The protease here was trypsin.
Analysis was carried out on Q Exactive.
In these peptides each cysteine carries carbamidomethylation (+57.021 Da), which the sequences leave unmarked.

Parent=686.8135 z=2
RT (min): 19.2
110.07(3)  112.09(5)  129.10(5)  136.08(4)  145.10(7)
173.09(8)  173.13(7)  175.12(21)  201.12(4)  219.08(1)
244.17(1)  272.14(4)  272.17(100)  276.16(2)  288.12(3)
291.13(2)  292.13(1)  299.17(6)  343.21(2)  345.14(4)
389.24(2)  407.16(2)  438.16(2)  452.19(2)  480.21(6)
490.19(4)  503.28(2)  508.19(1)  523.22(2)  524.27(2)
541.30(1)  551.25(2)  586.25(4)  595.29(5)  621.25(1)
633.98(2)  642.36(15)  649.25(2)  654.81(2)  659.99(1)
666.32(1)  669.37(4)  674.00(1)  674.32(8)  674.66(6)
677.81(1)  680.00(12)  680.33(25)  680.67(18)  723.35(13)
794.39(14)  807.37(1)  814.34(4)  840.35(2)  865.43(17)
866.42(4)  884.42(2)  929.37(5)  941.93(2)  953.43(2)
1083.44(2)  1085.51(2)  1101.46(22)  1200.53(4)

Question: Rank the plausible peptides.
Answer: TADGYAAGAAHDPR [99%]

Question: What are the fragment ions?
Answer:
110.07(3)[Imm-H]  112.09(5)[Imm-R-NH3]  129.10(5)[n/a]  136.08(4)[Imm-Y]  145.10(7)[a2+]
173.09(8)[b2+]  173.13(7)[n/a]  175.12(21)[y1+]  201.12(4)[n/a]  219.08(1)[n/a]
244.17(1)[n/a]  272.14(4)[n/a]  272.17(100)[y2+]  276.16(2)[n/a]  288.12(3)[b3+]
291.13(2)[n/a]  292.13(1)[int. GYA]  299.17(6)[n/a]  343.21(2)[n/a]  345.14(4)[b4+]
389.24(2)[n/a]  407.16(2)[int. ADGY]  438.16(2)[n/a]  452.19(2)[n/a]  480.21(6)[n/a]
490.19(4)[b5-H2O+]  503.28(2)[n/a]  508.19(1)[n/a]  523.22(2)[n/a]  524.27(2)[n/a]
541.30(1)[n/a]  551.25(2)[n/a]  586.25(4)[n/a]  595.29(5)[y5+]  621.25(1)[n/a]
633.98(2)[n/a]  642.36(15)[n/a]  649.25(2)[n/a]  654.81(2)[n/a]  659.99(1)[n/a]
666.32(1)[n/a]  669.37(4)[n/a]  674.00(1)[n/a]  674.32(8)[n/a]  674.66(6)[n/a]
677.81(1)[precursor-H2O++]  680.00(12)[n/a]  680.33(25)[n/a]  680.67(18)[n/a]  723.35(13)[y7+]
794.39(14)[y8+]  807.37(1)[n/a]  814.34(4)[n/a]  840.35(2)[n/a]  865.43(17)[y9+]
866.42(4)[n/a]  884.42(2)[n/a]  929.37(5)[n/a]  941.93(2)[n/a]  953.43(2)[n/a]
1083.44(2)[b12-H2O+]  1085.51(2)[y11+]  1101.46(22)[b12+]  1200.53(4)[y12+]

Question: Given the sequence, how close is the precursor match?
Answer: The mass error is -3.1 ppm, as the calculated m/z is 686.8156.

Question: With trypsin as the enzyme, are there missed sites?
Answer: The peptide contains none.

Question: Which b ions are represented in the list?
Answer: b2, b3, b4 and b12.